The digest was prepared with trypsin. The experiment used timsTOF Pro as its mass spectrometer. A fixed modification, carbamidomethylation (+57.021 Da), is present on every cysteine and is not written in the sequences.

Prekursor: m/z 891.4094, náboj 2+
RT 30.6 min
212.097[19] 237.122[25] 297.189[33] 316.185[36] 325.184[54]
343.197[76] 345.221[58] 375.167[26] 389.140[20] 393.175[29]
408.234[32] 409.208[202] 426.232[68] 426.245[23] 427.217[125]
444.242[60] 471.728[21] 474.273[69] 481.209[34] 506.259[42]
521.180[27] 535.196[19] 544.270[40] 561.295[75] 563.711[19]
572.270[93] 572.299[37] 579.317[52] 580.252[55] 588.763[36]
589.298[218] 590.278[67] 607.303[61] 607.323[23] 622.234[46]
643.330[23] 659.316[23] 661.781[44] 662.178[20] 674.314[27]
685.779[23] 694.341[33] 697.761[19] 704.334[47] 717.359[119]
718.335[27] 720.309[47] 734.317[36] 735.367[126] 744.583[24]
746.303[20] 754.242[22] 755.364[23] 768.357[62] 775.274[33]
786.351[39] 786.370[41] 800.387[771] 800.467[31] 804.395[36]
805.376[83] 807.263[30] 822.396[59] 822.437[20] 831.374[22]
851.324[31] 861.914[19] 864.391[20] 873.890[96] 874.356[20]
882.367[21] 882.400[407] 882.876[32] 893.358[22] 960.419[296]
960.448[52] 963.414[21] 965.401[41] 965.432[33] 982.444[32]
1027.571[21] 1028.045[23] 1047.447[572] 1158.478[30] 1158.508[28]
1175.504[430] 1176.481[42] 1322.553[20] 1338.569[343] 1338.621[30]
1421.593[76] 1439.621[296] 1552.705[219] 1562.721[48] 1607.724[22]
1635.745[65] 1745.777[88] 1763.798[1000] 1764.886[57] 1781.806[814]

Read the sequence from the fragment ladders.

For precursor m/z 891.4094 and charge 2+: neutral mass 1780.804 Da.

Here is the y series, read from the C-terminus and starting from water plus a proton (19.018):
y? 345.221: +326.203 = a stretch that the mass alone does not identify
y? 474.273: +129.052 = E
y? 589.298: +115.025 = D
y? 800.387: +211.089 = a gap consistent with N + P
y? 960.419: +160.032 = C(+57.02)
y? 1047.447: +87.028 = S
y? 1175.504: +128.057 = Q
y? 1338.569: +163.065 = Y
y? 1439.621: +101.052 = T
y? 1552.705: +113.084 = L/I
Delta mass, final y ion to intact peptide (MH+): 229.11 = a gap consistent with Q + T

b ladder (N-terminus first), start = proton (1.007):
b? 343.197: +342.190 = a gap consistent with R + W
b? 444.242: +101.045 = T
b? 607.303: +163.061 = Y
b? 735.367: +128.064 = Q
b? 822.396: +87.029 = S
b? 982.444: +160.048 = C(+57.02)
b? 1607.724: +625.280 = a stretch that the mass alone does not identify
Going from the last b ion to the whole peptide (MH+ minus water): 156.08 = R

Given the precursor mass, the b ion at 1607.724 and the y ion at 345.221 break bonds that are 170.13 apart: a stretch that the mass alone does not identify

These singly charged ions give only part of the sequence: [gap 229.11]LTYQSC[gap 211.089]DE[gap 170.13]R. I and L are not distinguished.

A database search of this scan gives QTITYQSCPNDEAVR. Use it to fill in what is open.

The gap of 229.11 is QT, calculated 229.106.
The gap of 211.089 is PN, calculated 211.096.
The gap of 170.13 is AV, calculated 170.106.
Total: 1780.805 Da calculated, 1780.804 Da from the precursor.

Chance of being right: 0.99
Explained peaks: {"316.19": "int TIT", "325.18": "b3-H2O", "343.20": "b3", "345.22": "y3", "375.17": "int TYQ-H2O", "393.18": "int TYQ", "426.23": "b4-H2O", "427.22": "b4-NH3", "444.24": "b4", "474.27": "y4", "506.26": "int ITYQ", "572.27": "y5-NH3", "589.30": "y5", "590.28": "b5-NH3", "607.30": "b5", "717.36": "b6-H2O", "718.34": "b6-NH3", "720.31": "y12++", "735.37": "b6", "800.39": "y7", "804.40": "b7-H2O", "805.38": "b7-NH3", "822.40": "b7", "882.40": "parent-H2O++", "960.42": "y8", "965.40": "b8-NH3", "982.44": "b8", "1047.45": "y9", "1158.48": "y10-NH3", "1175.50": "y10", "1176.48": "b10-NH3", "1338.57": "y11", "1421.59": "y12-H2O", "1439.62": "y12", "1552.71": "y13", "1607.72": "b14", "1635.75": "y14-H2O", "1781.81": "parent"}